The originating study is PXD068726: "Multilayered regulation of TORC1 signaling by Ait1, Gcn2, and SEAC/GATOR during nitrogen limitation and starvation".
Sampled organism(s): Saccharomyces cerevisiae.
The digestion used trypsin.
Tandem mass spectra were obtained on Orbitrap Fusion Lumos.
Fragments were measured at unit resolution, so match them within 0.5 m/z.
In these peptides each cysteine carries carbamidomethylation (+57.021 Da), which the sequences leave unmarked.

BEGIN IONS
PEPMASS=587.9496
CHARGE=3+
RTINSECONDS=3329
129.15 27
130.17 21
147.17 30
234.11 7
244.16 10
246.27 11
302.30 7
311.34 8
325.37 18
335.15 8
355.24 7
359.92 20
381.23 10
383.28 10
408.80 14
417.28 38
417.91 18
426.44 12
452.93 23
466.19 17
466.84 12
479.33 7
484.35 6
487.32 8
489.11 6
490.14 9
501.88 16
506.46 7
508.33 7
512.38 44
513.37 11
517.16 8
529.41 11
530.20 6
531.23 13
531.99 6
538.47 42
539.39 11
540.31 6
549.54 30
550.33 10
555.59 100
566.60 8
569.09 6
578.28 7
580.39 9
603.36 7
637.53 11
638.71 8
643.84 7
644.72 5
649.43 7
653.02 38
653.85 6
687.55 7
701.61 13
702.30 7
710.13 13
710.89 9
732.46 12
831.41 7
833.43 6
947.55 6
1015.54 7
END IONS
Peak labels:
m/z 129.15: a1 or y1-H2O
m/z 147.17: y1
m/z 246.27: y2
m/z 302.30: y5^2+
m/z 325.37: b5^2+
m/z 355.24: a3
m/z 359.92: b6-H3PO4^2+
m/z 383.28: b3
m/z 408.80: b6^2+
m/z 417.28: b7-H3PO4^2+
m/z 466.19: b7^2+
m/z 484.35: a4
m/z 508.33: y9-H3PO4^2+
m/z 512.38: b4
m/z 513.37: b4 iso1
m/z 531.23: b9-H3PO4^2+
m/z 555.59: parent-H3PO4^3+
m/z 580.39: b9^2+
m/z 603.36: y5
m/z 637.53: b10^2+
m/z 649.43: b5
m/z 653.02: b11-H3PO4^2+
m/z 710.13: b12-H3PO4^2+
m/z 732.46: y6
m/z 831.41: y7
m/z 833.43: b7-H3PO4
m/z 1015.54: y9-H3PO4
Leading candidate: RIIEHS[Phospho]DVENENVK (prob. 99%)
Calculated monoisotopic mass: 1760.8094 Da
Precursor error: +9.9 ppm
Protein match: Ubiquitin carboxyl-terminal hydrolase 1 (UBP1, P25037)
Position in protein: 613-626
Precursor neutral mass: 1760.827 Da